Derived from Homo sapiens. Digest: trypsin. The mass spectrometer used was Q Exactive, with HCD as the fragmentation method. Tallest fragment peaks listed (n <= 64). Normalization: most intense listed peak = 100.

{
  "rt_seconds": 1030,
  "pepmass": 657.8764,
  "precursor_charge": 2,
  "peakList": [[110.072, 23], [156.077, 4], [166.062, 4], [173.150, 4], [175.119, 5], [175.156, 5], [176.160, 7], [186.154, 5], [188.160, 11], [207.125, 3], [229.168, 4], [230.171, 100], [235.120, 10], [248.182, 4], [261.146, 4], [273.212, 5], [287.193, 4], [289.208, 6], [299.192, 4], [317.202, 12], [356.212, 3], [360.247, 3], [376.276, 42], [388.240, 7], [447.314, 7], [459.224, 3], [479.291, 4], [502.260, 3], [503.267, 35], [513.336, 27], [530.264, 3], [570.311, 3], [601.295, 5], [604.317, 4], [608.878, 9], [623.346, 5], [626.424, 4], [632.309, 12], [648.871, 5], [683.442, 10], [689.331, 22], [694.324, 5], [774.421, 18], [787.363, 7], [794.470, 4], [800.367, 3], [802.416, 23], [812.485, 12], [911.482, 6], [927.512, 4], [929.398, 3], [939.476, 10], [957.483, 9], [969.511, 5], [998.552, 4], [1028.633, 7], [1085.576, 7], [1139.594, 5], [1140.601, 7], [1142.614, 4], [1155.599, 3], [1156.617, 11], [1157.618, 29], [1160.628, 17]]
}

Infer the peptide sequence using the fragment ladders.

The precursor is at m/z 657.8764, its charge is 2+, and its neutral mass is 1313.738 Da.

y-ion ladder, read starting at the C-terminus, from H2O plus a proton (19.018):
y1 376.276: +357.258 = K(+229.16)
y2 513.336: +137.060 = H
y3 626.424: +113.088 = L/I
y4 683.442: +57.018 = G
y5 812.485: +129.043 = E
y6 927.512: +115.027 = D
y7 998.552: +71.040 = A
Taking the last y ion from MH+ leaves 316.19 = S with the terminal +229.16

Series: b; read from: N-terminus; start: a proton (1.007):
b1 317.202: +316.195 = S with the terminal +229.16
b2 388.240: +71.038 = A
b3 503.267: +115.027 = D
b4 632.309: +129.042 = E
b5 689.331: +57.022 = G
b6 802.416: +113.085 = L/I
b7 939.476: +137.060 = H
Step from the final b ion to the whole peptide (MH+ - H2O): 357.26 = K(+229.16)

The match is [+229.1629]-SADEGLHK[+229.1629] (calculated mass 1313.735 Da). The steps do not tell L from I, so the letters chosen there are not shown by the ladders.

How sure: 0.99
Annotated peaks:
* 376.28 = y1
* 513.34 = y2
* 626.42 = y3
* 683.44 = y4
* 812.49 = y5
* 927.51 = y6
* 998.55 = y7
* 317.20 = b1
* 388.24 = b2
* 503.27 = b3
* 632.31 = b4
* 689.33 = b5
* 802.42 = b6
* 939.48 = b7
* 794.47 = y5-H2O
* 289.21 = a1
* 360.25 = a2
* 604.32 = a4
* 774.42 = a6
* 911.48 = a7
* 648.87 = parent-H2O^2
* 110.07 = Imm-H
* 230.17 = tag ion